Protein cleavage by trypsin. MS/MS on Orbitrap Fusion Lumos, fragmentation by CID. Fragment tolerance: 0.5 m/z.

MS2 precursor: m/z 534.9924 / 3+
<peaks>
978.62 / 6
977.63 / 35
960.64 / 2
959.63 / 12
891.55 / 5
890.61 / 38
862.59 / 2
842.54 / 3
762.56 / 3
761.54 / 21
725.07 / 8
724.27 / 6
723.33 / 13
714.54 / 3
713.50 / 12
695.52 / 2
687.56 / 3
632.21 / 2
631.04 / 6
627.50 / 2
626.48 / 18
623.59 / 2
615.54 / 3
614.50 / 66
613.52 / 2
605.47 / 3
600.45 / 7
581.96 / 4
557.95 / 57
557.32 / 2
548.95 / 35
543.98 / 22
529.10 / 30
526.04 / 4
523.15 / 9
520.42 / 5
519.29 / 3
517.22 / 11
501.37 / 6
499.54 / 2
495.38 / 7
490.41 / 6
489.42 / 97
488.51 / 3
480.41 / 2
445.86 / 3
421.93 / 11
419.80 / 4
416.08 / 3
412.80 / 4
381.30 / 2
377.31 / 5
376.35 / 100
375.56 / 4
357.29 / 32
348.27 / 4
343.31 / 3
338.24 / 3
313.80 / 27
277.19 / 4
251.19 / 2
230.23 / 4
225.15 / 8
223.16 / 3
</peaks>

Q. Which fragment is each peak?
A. 376.35 [y(1) +K[TMT6plex]]; 489.42 [y(2) +I]; 626.48 [y(3) +H]; 313.80 [y(3)++]; 713.50 [y(4) +S]; 357.29 [y(4)++]; 842.54 [y(5) +E]; 421.93 [y(5)++]; 495.38 [y(6)++ +F]; 631.04 [y(9)++ +SAL]; 343.31 [b(1) +[TMT6plex]-L]; 501.37 [b(3) +SA]; 761.54 [b(5) +LF]; 381.30 [b(5)++]; 890.61 [b(6) +E]; 445.86 [b(6)++]; 977.63 [b(7) +S]; 557.95 [b(8)++ +H]; 695.52 [y(4)-H2O]; 959.63 [b(7)-H2O]; 548.95 [b(8)-H2O++]; 614.50 [b(4) or b(9)++]; 529.10 [p-H2O+++]; 377.31 [y(1) 13C]; 490.41 [y(2) 13C]; 627.50 [y(3) 13C]; 714.54 [y(4) 13C]; 762.56 [b(5) 13C]; 891.55 [b(6) 13C]; 960.64 [b(7)-H2O 13C]; 978.62 [b(7) 13C]

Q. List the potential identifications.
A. [TMT6plex]-LSALFESHIK[TMT6plex], secure, 99%

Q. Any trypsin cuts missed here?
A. The peptide contains none.

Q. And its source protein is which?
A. Bromodomain and WD repeat-containing protein 3 (BRWD3, Q6RI45), residues 1419 to 1428.